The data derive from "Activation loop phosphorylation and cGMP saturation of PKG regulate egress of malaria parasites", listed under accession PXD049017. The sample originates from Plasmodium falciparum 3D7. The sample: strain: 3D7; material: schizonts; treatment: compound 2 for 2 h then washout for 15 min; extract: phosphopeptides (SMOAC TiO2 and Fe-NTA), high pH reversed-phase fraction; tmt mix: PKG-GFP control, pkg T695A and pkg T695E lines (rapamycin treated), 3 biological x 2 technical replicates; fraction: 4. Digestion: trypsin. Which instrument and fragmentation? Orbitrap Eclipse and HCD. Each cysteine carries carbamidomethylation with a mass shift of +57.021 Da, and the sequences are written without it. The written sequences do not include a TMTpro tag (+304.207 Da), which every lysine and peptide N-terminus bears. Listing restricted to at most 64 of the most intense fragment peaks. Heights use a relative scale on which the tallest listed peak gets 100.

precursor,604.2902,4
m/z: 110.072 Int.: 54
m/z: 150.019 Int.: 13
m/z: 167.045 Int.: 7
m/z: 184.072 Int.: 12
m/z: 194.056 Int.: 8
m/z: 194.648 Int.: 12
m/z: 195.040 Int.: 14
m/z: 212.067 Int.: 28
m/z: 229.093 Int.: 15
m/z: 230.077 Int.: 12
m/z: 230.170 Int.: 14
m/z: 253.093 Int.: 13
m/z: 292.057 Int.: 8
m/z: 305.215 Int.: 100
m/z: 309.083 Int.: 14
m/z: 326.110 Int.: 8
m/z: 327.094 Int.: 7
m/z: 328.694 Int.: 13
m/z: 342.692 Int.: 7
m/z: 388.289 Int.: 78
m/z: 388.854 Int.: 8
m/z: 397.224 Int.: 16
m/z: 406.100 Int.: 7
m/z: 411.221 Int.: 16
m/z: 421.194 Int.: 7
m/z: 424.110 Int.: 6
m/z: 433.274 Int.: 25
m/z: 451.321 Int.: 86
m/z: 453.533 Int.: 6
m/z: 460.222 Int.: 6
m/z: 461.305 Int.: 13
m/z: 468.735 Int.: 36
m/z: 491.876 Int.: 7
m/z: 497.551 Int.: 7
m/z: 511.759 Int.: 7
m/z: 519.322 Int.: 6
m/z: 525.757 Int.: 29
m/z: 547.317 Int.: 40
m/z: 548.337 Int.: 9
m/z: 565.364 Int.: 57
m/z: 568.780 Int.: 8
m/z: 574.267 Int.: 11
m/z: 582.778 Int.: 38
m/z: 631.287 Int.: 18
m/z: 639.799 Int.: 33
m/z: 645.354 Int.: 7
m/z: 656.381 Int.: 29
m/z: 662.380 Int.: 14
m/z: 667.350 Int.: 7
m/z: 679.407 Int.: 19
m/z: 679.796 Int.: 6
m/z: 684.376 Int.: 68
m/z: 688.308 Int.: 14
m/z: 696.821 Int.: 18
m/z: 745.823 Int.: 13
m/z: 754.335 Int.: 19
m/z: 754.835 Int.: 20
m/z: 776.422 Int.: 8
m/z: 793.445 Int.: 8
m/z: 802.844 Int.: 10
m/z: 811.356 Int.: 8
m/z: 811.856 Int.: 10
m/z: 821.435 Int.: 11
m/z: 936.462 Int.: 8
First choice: QNHHDNNNNDNNNNK 99%
Modifications: only the fixed ones; Protein: Uncharacterized protein (PF3D7_1248700, Q8I4U7); Location: 1710-1724; Order not fixed by the main ion series: none
Interpreted peaks: 110.072 [imm H]; 229.093 [internal NN]; 230.077 [internal DN]; 253.093 [internal HD]; 305.215 [whole tag]; 342.692 [b3^2+]; 388.854 [b7^3+]; 411.221 [b4^2+]; 433.274 [b1]; 451.321 [y1]; 460.222 [b5-17^2+]; 468.735 [b5^2+]; 511.759 [y6^2+]; 519.322 [a2]; 525.757 [b6^2+]; 547.317 [b2]; 548.337 [y2-17]; 565.364 [y2]; 568.780 [y7^2+]; 574.267 [b7-17^2+]; 582.778 [b7^2+]; 631.287 [b8-17^2+]; 639.799 [b8^2+]; 656.381 [a3]; 662.380 [y3-17]; 667.350 [b3-17]; 679.407 [y3]; 684.376 [b3]; 688.308 [b9-17^2+]; 696.821 [b9^2+]; 745.823 [b10-17^2+]; 754.335 [b10^2+]; 754.835 [b10^2+ isotope]; 776.422 [y4-17]; 793.445 [y4]; 802.844 [b11-17^2+]; 811.356 [b11^2+]; 811.856 [b11^2+ isotope]; 821.435 [b4]; 936.462 [b5]